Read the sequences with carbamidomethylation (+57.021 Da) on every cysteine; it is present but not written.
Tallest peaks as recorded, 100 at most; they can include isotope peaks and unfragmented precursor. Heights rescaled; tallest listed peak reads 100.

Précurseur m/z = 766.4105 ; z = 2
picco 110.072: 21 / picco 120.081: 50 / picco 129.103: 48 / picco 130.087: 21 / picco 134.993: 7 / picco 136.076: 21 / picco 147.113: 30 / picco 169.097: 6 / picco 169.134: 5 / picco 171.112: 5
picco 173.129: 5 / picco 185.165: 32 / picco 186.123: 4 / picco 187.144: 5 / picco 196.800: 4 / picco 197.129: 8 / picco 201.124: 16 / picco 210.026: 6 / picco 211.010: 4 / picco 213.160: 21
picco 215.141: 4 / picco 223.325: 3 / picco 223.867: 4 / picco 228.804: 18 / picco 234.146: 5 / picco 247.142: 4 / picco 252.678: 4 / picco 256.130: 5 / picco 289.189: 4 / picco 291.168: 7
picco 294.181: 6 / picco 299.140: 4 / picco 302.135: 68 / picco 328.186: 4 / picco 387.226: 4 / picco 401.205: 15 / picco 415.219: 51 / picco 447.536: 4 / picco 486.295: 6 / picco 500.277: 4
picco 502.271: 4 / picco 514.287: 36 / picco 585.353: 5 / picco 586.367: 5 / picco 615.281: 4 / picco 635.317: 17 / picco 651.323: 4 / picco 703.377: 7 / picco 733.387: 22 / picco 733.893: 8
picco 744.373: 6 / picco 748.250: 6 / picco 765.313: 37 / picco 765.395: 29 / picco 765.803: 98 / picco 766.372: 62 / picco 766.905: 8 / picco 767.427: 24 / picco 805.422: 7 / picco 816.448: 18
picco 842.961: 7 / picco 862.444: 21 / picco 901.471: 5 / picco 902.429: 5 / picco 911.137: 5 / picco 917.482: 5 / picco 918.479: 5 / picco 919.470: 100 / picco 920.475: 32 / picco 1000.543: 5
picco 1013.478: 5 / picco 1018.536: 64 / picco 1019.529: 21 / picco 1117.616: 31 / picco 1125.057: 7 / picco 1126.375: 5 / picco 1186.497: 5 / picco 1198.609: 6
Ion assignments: 147.11 y_1, 289.19 y_3, 635.32 y_7, 805.42 y_9, 862.44 y_10, 919.47 y_11, 1018.54 y_12, 1117.62 y_13, 302.14 b_3, 415.22 b_4, 514.29 b_5, 129.10 y_1-H2O, 130.09 y_1-NH3, 201.12 y_2-NH3, 901.47 y_11-H2O, 902.43 y_11-NH3, 387.23 a_4, 486.30 a_5, 171.11 int(GI), 185.17 int(VI-CO), 213.16 int(VI), 328.19 int(DVI), 920.48 y_11 isotope
Putative peptide: SDVIVVGGGISGMAAAK - firm, 99%
Modifications: none; Precursor mass error: -0.7 ppm; Backbone bonds with an ion: 9 of 16; From protein: Amine oxidase [flavin-containing] B (Maob, Q8BW75); Protein's organism: Mus musculus; Observed mass: 1530.806 Da

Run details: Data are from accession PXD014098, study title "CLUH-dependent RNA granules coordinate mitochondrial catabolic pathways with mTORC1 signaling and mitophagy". Taxonomy: Mus musculus. Experimental condition: material: primary hepatocytes; genotype: liver-specific Cluh knockout. Proteolysis was carried out with trypsin. The instrument in this experiment was Q Exactive; ions were fragmented by HCD.